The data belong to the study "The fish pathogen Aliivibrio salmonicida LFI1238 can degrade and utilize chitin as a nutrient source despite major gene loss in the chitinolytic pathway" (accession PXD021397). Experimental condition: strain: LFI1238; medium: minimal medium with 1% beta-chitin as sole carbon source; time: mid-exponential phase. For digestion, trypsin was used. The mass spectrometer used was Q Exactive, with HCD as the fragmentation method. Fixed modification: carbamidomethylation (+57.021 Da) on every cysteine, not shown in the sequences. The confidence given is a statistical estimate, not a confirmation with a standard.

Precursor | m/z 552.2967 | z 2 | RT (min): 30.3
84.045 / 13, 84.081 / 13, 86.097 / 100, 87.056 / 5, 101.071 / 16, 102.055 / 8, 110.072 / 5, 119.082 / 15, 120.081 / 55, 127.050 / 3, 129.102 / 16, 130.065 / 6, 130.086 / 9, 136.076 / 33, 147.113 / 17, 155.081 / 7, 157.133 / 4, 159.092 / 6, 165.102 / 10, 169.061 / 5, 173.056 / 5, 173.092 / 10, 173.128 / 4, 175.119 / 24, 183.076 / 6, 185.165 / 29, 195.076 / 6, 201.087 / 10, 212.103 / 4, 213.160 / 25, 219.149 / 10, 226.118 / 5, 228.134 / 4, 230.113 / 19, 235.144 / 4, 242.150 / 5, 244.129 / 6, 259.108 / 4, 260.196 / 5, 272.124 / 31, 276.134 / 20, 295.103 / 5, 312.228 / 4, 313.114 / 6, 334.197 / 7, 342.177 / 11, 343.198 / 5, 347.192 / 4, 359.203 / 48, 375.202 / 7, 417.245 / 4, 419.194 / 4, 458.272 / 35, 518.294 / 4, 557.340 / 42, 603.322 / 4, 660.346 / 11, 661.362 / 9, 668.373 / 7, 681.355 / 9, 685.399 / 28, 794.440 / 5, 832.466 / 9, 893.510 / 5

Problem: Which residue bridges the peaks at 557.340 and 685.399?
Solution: Gap: 128.059 | Match: glutamine (Q) | Residue mass: 128.059

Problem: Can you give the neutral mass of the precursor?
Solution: By the relation M = (m/z − 1.00728) × 2, M is 1102.579 Da.

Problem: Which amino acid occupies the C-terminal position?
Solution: The residue is arginine (R).

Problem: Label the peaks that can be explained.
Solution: y1 +R = 175.119, y3 +PS = 359.203, y4 +V = 458.272, y5 +V = 557.340, y6 +Q = 685.399, y7 +F = 832.466, b2 +GD = 173.056, b3 +V = 272.124, b4 +F = 419.194, y3-NH3 = 342.177, y6-NH3 = 668.373, y6-H2O^2+ = 334.197, a3 = 244.129, int. VFQ = 375.202, imm. Q-NH3 = 84.045, imm. Q = 101.071, imm. F = 120.081

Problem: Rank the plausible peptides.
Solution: GDVFQVVPSR
Match confidence: 0.99
Other candidates: none found

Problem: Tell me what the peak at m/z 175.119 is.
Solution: m/z 175.119 represents y1, namely the last residue (R), charge 1+.

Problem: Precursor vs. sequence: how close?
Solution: The m/z calculates to 552.2958, so the error is +1.6 ppm.

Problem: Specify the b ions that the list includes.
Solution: b2, b3 and b4.

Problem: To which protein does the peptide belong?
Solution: Anthranilate synthase component 1 (trpE, B6EJA7), residues 280 to 289.